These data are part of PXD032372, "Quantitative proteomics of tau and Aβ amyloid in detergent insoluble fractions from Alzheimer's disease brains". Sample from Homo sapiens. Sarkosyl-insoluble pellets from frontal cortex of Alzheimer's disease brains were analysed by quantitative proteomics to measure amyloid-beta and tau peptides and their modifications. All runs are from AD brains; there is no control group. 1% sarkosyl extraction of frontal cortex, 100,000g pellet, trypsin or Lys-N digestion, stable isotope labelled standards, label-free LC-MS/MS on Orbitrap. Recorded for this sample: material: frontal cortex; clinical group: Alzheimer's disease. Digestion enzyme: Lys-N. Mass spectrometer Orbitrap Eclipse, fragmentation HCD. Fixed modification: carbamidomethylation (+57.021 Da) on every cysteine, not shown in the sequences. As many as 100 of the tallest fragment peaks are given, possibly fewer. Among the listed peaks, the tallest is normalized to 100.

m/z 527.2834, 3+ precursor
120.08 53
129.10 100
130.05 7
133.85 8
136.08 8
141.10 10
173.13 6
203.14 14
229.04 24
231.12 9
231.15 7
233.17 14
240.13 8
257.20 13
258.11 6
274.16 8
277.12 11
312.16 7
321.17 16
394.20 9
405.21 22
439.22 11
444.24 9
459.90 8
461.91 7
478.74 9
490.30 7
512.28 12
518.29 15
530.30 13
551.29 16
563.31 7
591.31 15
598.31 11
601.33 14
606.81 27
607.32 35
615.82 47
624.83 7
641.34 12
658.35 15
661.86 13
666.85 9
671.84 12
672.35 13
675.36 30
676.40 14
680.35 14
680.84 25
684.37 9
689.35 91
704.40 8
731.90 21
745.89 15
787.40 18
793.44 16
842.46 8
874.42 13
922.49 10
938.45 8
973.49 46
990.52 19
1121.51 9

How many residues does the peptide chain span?
It contains 14 residues.

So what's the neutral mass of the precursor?
1578.828 Da, found by subtracting 1.00728 from the m/z and multiplying the difference by 3.

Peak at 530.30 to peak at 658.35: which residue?
The match is glutamine (Q): gap 128.05, residue mass 128.06.

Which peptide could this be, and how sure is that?
KKGSEQESVKEFLA, probability 99%

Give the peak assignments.
ion	m/z
b2²⁺	129.10
b12²⁺	689.35
imm(F)	120.08
b11²⁺	615.82
b9	973.49
b11-H2O²⁺	606.81
b12-NH3²⁺	680.84
KEF internal	405.21
b7	787.40
y7	793.44
b10²⁺	551.29
b6-NH3²⁺	321.17
KEFL internal	518.29
b6	658.35
b13²⁺	745.89
y2	203.14
b12-H2O²⁺	680.35
b5	530.30
b2	257.20
b8	874.42
b5-H2O	512.28
EF internal	277.12
y8	922.49
b7²⁺	394.20
b9-NH3²⁺	478.74
EQ internal	258.11

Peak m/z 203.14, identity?
Ion y2 is the peak at m/z 203.14: the last 2 residues (LA), charge 1+.

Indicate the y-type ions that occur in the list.
y2, y7 and y8.